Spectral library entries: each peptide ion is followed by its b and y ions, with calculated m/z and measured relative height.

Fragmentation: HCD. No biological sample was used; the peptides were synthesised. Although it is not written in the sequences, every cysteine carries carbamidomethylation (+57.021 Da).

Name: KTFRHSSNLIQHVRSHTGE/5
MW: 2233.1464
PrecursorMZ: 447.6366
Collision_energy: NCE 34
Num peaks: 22
148.06 41 y1
205.08 14 y2
230.15 1 b2
306.13 10 y3
320.17 2 b8^3+
335.69 4 b5^2+
379.21 8 b6^2+
393.20 8 y7^2+
422.72 9 b7^2+
461.73 30 y8^2+
464.24 2 y12^3+
479.75 100 b8^2+
493.26 2 y13^3+
525.76 22 y9^2+
536.29 47 b9^2+
582.30 16 y10^2+
686.32 8 y6
757.41 2 b6
785.39 13 y7
922.45 6 y8
958.49 4 b8
1050.51 2 y9

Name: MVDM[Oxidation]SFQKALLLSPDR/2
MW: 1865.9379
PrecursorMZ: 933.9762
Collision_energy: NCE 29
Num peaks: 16
175.12 96 y1
387.20 63 y3
474.23 91 y4
587.31 51 y5
700.40 69 y6
761.41 75 y13^2+
813.48 70 y7
818.92 92 y14^2+
884.52 100 y8
1012.61 61 y9
1140.67 66 y10
1167.55 39 b10
1280.64 29 b11
1287.74 27 y11
1374.77 33 y12
1636.84 26 y14

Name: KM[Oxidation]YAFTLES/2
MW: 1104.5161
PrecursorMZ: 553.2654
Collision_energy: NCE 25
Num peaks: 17
106.05 16 y1
235.09 24 y2
276.14 2 b2
329.16 1 b5^2+
348.18 5 y3
379.68 11 b6^2+
436.22 8 b7^2+
439.20 3 b3
449.22 4 y4
500.74 9 b8^2+
510.24 7 b4
596.29 3 y5
657.31 25 b5
667.33 1 y6
758.35 77 b6
871.44 100 b7
1000.48 16 b8

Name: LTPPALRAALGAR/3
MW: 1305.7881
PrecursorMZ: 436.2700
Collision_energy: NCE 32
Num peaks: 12
175.12 8 y1
215.14 8 b2
303.18 1 y3
414.26 1 y8^2+
416.26 1 y4
449.78 9 y9^2+
487.30 1 y5
498.31 100 y10^2+
546.84 93 y11^2+
558.34 3 y6
597.36 4 y12^2+
891.54 1 b9

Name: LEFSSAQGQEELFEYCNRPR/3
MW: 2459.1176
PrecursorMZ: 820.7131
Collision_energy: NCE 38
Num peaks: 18
175.12 27 y1
243.13 100 b2
272.17 37 y2
433.21 7 y6^2+
571.26 7 y8^2+
627.81 19 y9^2+
692.33 30 y10^2+
702.35 6 y5
756.85 10 y11^2+
763.36 7 b7
849.39 63 y13^2+
865.41 10 y6
913.42 30 y14^2+
948.94 33 y15^2+
992.45 36 y16^2+
1035.97 48 y17^2+
1109.50 42 y18^2+
1141.52 7 y8

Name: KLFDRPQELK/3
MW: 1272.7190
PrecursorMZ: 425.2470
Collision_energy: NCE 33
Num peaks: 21
147.11 96 y1
242.19 18 b2
260.20 72 y2
307.68 2 y5^2+
330.70 1 b5^2+
385.73 22 y6^2+
389.24 6 y3
443.24 21 y7^2+
443.25 21 b7^2+
504.28 5 b4
507.77 19 b8^2+
516.78 100 y8^2+
564.31 6 b9^2+
573.32 98 y9^2+
614.35 16 y5
660.38 1 b5
770.45 7 y6
885.48 23 y7
885.49 23 b7
1014.54 8 b8
1032.55 17 y8

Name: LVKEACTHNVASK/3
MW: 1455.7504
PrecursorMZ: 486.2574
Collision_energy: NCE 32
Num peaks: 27
147.11 11 y1
213.16 13 b2
234.14 19 y2
305.18 12 y3
328.18 3 y6^2+
341.25 1 b3
378.70 2 y7^2+
404.25 5 y4
458.72 5 y8^2+
470.24 2 b8^2+
470.30 2 b4
494.24 14 y9^2+
518.29 12 y5
527.26 7 b9^2+
541.33 1 b5
558.76 26 y10^2+
576.80 4 b10^2+
622.81 100 y11^2+
655.35 9 y6
655.83 1 b12^2+
672.34 19 y12^2+
701.37 1 b6
756.40 8 y7
916.43 6 y8
939.47 1 b8
987.47 11 y9
1116.51 10 y10

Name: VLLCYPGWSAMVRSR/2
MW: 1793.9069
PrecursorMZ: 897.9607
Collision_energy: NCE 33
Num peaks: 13
175.12 100 y1
213.16 89 b2
262.15 26 y2
326.24 47 b3
486.27 22 b4
573.80 93 y10^2+
655.33 36 y11^2+
735.34 33 y12^2+
791.88 53 y13^2+
848.43 36 y14^2+
1146.58 94 y10
1147.56 49 b10
1309.65 31 y11

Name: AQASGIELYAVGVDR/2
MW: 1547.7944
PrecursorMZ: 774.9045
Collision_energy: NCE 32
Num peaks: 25
136.07 1 immonium Y
175.12 25 y1
200.10 100 b2
271.14 33 b3
290.15 8 y2
358.17 6 b4
389.21 4 y3
390.21 1 y7^2+
415.19 7 b5
446.24 47 y4
528.28 8 b6
545.30 23 y5
616.34 41 y6
657.32 4 b7
770.40 3 b8
779.40 60 y7
892.49 48 y8
933.47 2 b9
1004.50 4 b10
1021.53 91 y9
1103.57 1 b11
1134.62 17 y10
1191.64 42 y11
1278.67 54 y12
1349.71 65 y13

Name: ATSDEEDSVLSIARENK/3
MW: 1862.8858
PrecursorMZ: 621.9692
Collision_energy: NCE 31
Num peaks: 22
131.08 3 y2^2+
147.11 13 y1
173.09 28 b2
261.16 9 y2
390.20 3 y3
409.23 3 y7^2+
465.77 3 y8^2+
546.30 7 y4
558.82 16 y10^2+
616.34 18 y11^2+
617.34 22 y5
680.86 25 y12^2+
730.42 16 y6
745.38 32 y13^2+
802.89 27 y14^2+
817.45 46 y7
846.41 100 y15^2+
896.93 9 y16^2+
930.54 38 y8
1029.61 8 y9
1116.64 8 y10
1231.66 3 y11

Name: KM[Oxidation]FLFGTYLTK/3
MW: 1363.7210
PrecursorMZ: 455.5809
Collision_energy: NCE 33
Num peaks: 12
147.11 55 y1
248.16 92 y2
276.14 20 b2
342.18 13 b5^2+
361.24 51 y3
423.21 65 b3
524.31 46 y4
536.29 100 b4
625.36 21 y5
682.38 73 y6
740.38 8 b6
829.45 12 y7